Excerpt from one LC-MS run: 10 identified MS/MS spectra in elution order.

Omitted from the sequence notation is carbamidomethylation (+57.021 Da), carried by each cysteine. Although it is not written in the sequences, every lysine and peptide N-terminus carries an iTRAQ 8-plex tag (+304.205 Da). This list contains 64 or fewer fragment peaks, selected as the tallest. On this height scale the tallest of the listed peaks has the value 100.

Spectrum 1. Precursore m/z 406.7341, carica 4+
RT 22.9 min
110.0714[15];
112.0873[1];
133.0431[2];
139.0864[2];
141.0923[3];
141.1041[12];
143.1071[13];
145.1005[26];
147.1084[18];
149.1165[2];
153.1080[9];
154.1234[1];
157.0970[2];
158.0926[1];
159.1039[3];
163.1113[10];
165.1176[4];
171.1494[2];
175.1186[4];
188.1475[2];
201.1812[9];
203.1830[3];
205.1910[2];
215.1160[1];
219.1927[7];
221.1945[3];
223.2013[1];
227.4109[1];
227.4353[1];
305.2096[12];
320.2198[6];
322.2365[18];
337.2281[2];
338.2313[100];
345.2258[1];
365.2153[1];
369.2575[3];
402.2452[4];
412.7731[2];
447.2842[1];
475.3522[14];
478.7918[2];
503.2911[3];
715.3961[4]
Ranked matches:
1) KSCHTGLGR | 0.90
Annotation:
* 110.07 = immonium H
* 112.09 = immonium R-NH3
* 133.04 = immonium C(cam)
* 158.09 = y1-NH3
* 175.12 = y1
* 215.12 = y2-NH3
* 305.21 = cleaved tag
* 345.23 = y3
* 369.26 = b1 2+
* 402.25 = y4
* 412.77 = b2 2+
* 503.29 = y5

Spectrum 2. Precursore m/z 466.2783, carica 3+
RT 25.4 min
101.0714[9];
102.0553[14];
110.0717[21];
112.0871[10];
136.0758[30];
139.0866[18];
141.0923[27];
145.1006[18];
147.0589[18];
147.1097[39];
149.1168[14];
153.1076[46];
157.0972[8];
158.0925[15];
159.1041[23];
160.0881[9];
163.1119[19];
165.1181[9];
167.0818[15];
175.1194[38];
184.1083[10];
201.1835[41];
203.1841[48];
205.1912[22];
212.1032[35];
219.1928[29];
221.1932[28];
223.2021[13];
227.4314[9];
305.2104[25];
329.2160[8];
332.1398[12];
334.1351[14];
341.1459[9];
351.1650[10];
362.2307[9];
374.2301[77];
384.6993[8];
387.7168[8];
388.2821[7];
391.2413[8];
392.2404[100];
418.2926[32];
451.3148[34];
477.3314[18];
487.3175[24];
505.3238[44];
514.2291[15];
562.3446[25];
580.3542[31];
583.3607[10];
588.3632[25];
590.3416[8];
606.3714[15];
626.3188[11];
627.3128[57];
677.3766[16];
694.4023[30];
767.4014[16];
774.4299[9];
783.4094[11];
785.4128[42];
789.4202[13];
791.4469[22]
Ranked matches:
1) SITPNEK | 0.99
Annotation:
* 102.06 = immonium E
* 305.21 = cleaved tag
* 387.72 = y4-NH3 2+
* 392.24 = b1
* 451.31 = y1
* 477.33 = a2
* 487.32 = b2-H2O
* 505.32 = b2
* 562.34 = y2-H2O
* 580.35 = y2
* 588.36 = b3-H2O
* 606.37 = b3
* 677.38 = y3-NH3
* 694.40 = y3
* 774.43 = y4-NH3
* 791.45 = y4

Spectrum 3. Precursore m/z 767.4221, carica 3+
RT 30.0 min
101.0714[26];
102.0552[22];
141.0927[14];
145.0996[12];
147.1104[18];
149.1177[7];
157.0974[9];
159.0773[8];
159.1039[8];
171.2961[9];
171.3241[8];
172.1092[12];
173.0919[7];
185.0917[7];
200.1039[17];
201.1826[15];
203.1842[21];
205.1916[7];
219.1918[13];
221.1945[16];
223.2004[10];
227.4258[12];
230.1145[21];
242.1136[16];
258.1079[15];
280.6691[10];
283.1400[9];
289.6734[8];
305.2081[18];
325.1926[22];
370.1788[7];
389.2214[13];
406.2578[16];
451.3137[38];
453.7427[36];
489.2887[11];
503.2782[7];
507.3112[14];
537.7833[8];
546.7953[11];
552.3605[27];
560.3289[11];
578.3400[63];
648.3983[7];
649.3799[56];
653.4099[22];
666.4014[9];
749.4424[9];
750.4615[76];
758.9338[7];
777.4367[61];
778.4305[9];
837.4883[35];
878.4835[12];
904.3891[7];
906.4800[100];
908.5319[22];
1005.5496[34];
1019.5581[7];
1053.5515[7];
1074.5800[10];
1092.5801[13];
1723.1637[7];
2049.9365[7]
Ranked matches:
1) TTAAQEVSATQASPTTK | 0.99
Annotation:
* 101.07 = immonium Q
* 102.06 = immonium E
* 157.10 = int(SP-CO)
* 159.08 = int(SA)
* 173.09 = int(TA)
* 185.09 = int(SP)
* 200.10 = int(AQ)
* 230.11 = int(TQ)
* 258.11 = int(QE)
* 406.26 = b1
* 451.31 = y1
* 489.29 = b2-H2O
* 507.31 = b2
* 552.36 = y2
* 560.33 = b3-H2O
* 578.34 = b3
* 649.38 = b4
* 653.41 = y3
* 749.44 = a5
* 750.46 = y4
* 777.44 = b5
* 837.49 = y5
* 878.48 = a6
* 906.48 = b6
* 908.53 = y6
* 1005.55 = b7
* 1019.56 = y7-NH3
* 1074.58 = b8-H2O
* 1092.58 = b8

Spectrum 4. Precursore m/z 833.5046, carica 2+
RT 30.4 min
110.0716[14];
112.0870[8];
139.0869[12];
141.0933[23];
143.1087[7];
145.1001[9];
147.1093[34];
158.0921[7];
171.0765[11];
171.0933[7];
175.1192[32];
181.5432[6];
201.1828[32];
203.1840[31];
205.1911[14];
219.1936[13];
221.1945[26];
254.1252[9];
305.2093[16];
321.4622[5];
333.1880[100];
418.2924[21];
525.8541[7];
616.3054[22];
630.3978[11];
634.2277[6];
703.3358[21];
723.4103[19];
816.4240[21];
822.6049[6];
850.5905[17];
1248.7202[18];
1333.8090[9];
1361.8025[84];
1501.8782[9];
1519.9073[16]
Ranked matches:
1) LKLSPADGTR | 0.99
Annotation:
* 112.09 = immonium R-NH3
* 158.09 = y1-NH3
* 175.12 = y1
* 333.19 = y3
* 418.29 = b1
* 616.31 = y6
* 703.34 = y7
* 816.42 = y8
* 822.60 = a2
* 850.59 = b2
* 1248.72 = y9

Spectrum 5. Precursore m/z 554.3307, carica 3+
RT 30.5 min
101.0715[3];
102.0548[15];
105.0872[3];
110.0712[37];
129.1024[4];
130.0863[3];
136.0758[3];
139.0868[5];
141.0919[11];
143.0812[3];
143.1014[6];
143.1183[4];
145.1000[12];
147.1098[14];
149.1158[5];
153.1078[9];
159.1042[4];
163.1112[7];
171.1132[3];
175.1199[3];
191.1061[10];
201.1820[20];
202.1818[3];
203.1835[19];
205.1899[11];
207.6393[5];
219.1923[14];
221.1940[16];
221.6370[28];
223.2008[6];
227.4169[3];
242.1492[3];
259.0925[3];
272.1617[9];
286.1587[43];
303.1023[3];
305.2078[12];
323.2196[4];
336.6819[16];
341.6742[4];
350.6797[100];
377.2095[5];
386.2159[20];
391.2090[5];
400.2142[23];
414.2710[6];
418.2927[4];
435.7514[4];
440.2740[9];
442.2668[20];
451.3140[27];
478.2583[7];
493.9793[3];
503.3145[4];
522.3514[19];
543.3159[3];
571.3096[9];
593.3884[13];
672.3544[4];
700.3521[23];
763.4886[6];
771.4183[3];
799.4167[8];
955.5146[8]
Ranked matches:
1) HEEVVGLAAK | 0.99
Annotation:
* 102.05 = immonium E
* 110.07 = immonium H
* 143.08 = int(AA)
* 143.12 = int(GL-CO)
* 171.11 = int(GL)
* 221.64 = b1 2+
* 242.15 = int(GLA)
* 259.09 = int(EE)
* 286.16 = b2 2+
* 305.21 = cleaved tag
* 341.67 = b3-H2O 2+
* 350.68 = b3 2+
* 391.21 = b4-H2O 2+
* 400.21 = b4 2+
* 414.27 = a1
* 442.27 = b1
* 451.31 = y1
* 478.26 = b6 2+
* 522.35 = y2
* 543.32 = a2
* 571.31 = b2
* 593.39 = y3
* 672.35 = a3
* 700.35 = b3
* 763.49 = y5
* 799.42 = b4
* 955.51 = b6

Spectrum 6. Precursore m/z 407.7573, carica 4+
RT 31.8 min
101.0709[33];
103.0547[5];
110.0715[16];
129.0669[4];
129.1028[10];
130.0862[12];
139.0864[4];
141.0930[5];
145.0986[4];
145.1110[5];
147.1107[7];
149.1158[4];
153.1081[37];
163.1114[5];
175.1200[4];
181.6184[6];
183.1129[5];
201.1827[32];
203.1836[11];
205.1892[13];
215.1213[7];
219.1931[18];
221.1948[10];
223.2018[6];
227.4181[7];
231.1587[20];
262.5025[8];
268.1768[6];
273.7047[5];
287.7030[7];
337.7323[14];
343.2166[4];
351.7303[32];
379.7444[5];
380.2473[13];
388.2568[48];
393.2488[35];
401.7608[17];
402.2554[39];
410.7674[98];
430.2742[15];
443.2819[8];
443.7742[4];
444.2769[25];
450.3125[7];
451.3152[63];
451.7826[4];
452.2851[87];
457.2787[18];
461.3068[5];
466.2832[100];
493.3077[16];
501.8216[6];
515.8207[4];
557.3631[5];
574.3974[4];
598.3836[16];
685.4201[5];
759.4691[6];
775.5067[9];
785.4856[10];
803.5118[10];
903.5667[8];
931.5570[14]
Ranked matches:
1) RLQTQVFK | 0.99
Annotation:
* 101.07 = immonium Q
* 231.16 = b1 2+
* 287.70 = b2 2+
* 343.22 = b3-NH3 2+
* 351.73 = b3 2+
* 393.25 = b4-H2O 2+
* 402.26 = b4 2+
* 451.32 = y1
* 457.28 = b5-H2O 2+
* 461.31 = b1
* 466.28 = b5 2+
* 515.82 = b6 2+
* 557.36 = b2-NH3
* 574.40 = b2
* 598.38 = y2
* 685.42 = b3-NH3
* 775.51 = a4
* 785.49 = b4-H2O
* 803.51 = b4
* 903.57 = a5
* 931.56 = b5

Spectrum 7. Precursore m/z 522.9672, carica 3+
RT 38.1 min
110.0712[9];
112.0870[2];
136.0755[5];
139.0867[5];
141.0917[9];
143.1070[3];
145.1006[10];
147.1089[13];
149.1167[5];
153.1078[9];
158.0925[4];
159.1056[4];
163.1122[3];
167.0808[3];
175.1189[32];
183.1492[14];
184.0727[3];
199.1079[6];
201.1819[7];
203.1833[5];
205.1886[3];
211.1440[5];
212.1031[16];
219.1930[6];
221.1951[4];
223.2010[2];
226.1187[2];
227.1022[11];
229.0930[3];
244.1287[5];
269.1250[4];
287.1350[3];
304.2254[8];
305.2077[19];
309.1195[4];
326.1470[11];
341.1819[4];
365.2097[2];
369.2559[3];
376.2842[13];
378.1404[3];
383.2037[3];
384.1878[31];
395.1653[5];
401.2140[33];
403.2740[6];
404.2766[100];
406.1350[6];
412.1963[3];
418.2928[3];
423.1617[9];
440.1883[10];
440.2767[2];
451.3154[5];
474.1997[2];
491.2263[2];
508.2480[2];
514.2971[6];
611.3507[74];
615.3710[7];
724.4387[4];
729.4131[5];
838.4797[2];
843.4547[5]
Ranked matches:
1) VPNNNLPIPER | 0.99
Annotation:
* 112.09 = immonium R-NH3
* 158.09 = y1-NH3
* 175.12 = y1
* 183.15 = int(LP-CO)
* 199.11 = int(PE-CO)
* 211.14 = int(LP)
* 212.10 = int(PN)
* 227.10 = int(PE)
* 229.09 = int(NN)
* 287.14 = y2-NH3
* 326.15 = int(PNN)
* 376.28 = a1
* 383.20 = y3-H2O
* 384.19 = y3-NH3
* 401.21 = y3
* 404.28 = b1
* 440.19 = int(PNNN)
* 514.30 = y4
* 611.35 = y5
* 615.37 = b3
* 724.44 = y6
* 729.41 = b4
* 838.48 = y7
* 843.45 = b5

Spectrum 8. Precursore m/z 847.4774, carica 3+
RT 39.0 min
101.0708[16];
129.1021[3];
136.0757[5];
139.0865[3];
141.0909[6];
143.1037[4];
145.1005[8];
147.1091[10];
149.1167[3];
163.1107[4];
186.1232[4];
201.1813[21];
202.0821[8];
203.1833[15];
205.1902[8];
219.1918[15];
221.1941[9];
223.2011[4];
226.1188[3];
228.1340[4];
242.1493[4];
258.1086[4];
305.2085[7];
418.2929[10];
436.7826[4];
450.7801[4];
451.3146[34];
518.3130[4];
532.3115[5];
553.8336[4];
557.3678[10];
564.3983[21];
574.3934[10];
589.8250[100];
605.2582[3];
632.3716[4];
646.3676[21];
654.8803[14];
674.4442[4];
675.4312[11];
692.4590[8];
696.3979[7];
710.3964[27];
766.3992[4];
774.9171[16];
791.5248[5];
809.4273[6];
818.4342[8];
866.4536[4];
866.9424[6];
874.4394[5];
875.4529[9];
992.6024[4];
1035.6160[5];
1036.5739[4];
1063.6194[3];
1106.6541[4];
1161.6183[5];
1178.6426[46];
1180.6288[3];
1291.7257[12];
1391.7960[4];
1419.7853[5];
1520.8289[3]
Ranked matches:
1) LRPQTYDLQESNVQLK | 0.99
Annotation:
* 101.07 = immonium Q
* 136.08 = immonium Y
* 202.08 = int(SN)
* 226.12 = int(PQ)
* 228.13 = int(VQ)
* 242.15 = int(LQ)
* 258.11 = int(QE)
* 418.29 = b1
* 450.78 = b5 2+
* 451.31 = y1
* 532.31 = b6 2+
* 557.37 = b2-NH3
* 564.40 = y2
* 574.39 = b2
* 589.83 = b7 2+
* 605.26 = int(PQTYD)
* 646.37 = b8 2+
* 674.44 = y3-H2O
* 675.43 = y3-NH3
* 692.46 = y3
* 710.40 = b9 2+
* 766.40 = b10-NH3 2+
* 774.92 = b10 2+
* 791.52 = y4
* 809.43 = b11-H2O 2+
* 818.43 = b11 2+
* 866.45 = b12-H2O 2+
* 866.94 = b12-NH3 2+
* 875.45 = b12 2+
* 992.60 = y6
* 1035.62 = a6
* 1063.62 = b6
* 1161.62 = b7-NH3
* 1178.64 = b7
* 1291.73 = b8
* 1391.80 = a9
* 1419.79 = b9

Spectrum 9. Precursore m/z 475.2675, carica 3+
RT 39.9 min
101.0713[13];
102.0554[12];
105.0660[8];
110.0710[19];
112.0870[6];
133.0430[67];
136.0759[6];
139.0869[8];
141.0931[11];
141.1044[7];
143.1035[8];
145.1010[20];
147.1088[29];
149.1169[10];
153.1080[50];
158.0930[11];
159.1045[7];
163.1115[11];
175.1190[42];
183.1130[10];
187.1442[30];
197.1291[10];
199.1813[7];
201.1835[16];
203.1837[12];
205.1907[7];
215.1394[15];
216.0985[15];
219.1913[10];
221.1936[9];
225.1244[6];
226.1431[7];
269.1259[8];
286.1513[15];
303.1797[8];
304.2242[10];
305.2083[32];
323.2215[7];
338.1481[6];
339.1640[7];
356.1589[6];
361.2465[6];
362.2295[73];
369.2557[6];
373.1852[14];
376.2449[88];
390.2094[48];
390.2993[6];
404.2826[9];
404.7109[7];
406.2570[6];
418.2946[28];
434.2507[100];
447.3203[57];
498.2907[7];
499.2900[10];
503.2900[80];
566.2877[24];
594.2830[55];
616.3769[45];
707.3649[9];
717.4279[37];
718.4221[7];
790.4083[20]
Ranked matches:
1) ECLTLLSQR | 0.99
Annotation:
* 101.07 = immonium Q
* 102.06 = immonium E
* 112.09 = immonium R-NH3
* 133.04 = immonium C(cam)
* 158.09 = y1-NH3
* 175.12 = y1
* 286.15 = y2-NH3
* 303.18 = y2
* 373.19 = y3-NH3
* 390.21 = y3
* 406.26 = a1
* 434.25 = b1
* 503.29 = y4
* 566.29 = a2
* 594.28 = b2
* 616.38 = y5
* 707.36 = b3
* 717.43 = y6
* 790.41 = b4-H2O

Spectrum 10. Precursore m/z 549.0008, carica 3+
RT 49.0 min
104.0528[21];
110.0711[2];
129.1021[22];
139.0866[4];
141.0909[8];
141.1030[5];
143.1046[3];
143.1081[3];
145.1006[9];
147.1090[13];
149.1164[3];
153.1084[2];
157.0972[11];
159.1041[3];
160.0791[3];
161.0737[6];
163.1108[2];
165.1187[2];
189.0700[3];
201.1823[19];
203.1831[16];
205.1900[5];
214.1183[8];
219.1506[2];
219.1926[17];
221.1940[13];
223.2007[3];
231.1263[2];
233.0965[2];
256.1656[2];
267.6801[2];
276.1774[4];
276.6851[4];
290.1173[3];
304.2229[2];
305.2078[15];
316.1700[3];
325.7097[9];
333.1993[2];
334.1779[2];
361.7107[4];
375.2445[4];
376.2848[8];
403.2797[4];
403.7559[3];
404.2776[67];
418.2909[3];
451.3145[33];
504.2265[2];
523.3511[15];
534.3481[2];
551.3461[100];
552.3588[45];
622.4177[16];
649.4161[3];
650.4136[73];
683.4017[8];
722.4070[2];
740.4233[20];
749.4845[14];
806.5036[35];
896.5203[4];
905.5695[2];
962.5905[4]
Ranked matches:
1) VFVVGVGMTK | 0.99
Annotation:
* 104.05 = immonium M
* 129.10 = int(VG-CO)
* 157.10 = int(VG)
* 161.07 = int(GM-CO)
* 189.07 = int(GM)
* 214.12 = int(GVG)
* 256.17 = int(VVG)
* 267.68 = y2-H2O 2+
* 276.69 = y2 2+
* 290.12 = int(GMT)
* 333.20 = y3-H2O 2+
* 361.71 = y4-H2O 2+
* 376.28 = a1
* 404.28 = b1
* 451.31 = y1
* 523.35 = a2
* 534.35 = y2-H2O
* 551.35 = b2
* 552.36 = y2
* 622.42 = a3
* 650.41 = b3
* 683.40 = y3
* 722.41 = y4-H2O
* 740.42 = y4
* 749.48 = b4
* 806.50 = b5
* 896.52 = y6
* 905.57 = b6
* 962.59 = b7

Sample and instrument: Species of origin: Capra hircus. The sample: strain: Anhui white goat; material: ovary; itraq mix: prepubertal and pubertal ovaries. Digestion of the proteins employed trypsin. The instrument was Q Exactive HF.